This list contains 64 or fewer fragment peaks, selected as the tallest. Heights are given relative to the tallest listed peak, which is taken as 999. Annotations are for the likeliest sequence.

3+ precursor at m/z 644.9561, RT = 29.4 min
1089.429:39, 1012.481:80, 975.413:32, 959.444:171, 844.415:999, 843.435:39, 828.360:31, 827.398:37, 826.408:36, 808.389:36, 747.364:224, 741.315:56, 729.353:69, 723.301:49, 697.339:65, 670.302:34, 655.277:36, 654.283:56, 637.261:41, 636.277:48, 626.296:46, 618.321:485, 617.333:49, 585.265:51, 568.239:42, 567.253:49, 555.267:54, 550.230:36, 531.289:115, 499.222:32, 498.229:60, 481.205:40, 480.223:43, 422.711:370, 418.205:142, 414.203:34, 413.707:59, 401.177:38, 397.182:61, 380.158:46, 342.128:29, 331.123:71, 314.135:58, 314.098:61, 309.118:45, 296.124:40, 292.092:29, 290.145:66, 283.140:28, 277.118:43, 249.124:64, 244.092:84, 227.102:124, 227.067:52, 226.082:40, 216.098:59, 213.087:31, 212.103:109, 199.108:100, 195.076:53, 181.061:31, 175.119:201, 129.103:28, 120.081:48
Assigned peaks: 175.12 y1, 290.15 y2, 418.21 y3, 531.29 y4, 618.32 y5, 747.36 y6, 844.42 y7, 422.71 y7^2+, 959.44 y8, 480.22 y8^2+, 212.10 b2, 397.18 b4, 498.23 b5, 585.27 b6, 401.18 y3-NH3, 729.35 y6-H2O, 826.41 y7-H2O, 413.71 y7-H2O^2+, 414.20 y7-NH3^2+, 195.08 b2-NH3, 309.12 b3-NH3, 380.16 b4-NH3, 481.21 b5-NH3, 567.25 b6-H2O, 568.24 b6-NH3, 654.28 b7-H2O, 741.32 b8-H2O, 199.11 internal PE-CO, 213.09 internal DP, 216.10 internal SQ, 227.10 internal PE, 244.09 internal QD, 283.14 internal PNA, 296.12 internal PES-H2O, 314.14 internal PES, 331.12 internal SQD, 342.13 internal DPE, 670.30 internal PESLQD
Best match: NPNATSSSSQDPESLQDR
ID confidence: 0.99
Modified residues: none
Monoisotopic mass: 1931.8457 Da
Precursor error: +0.4 ppm
Share of listed intensity explained: 79%
Cleavages seen: 12 of 17
Neutral mass: 1931.846 Da

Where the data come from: Sample origin: Homo sapiens. MS2 fragmentation method: HCD.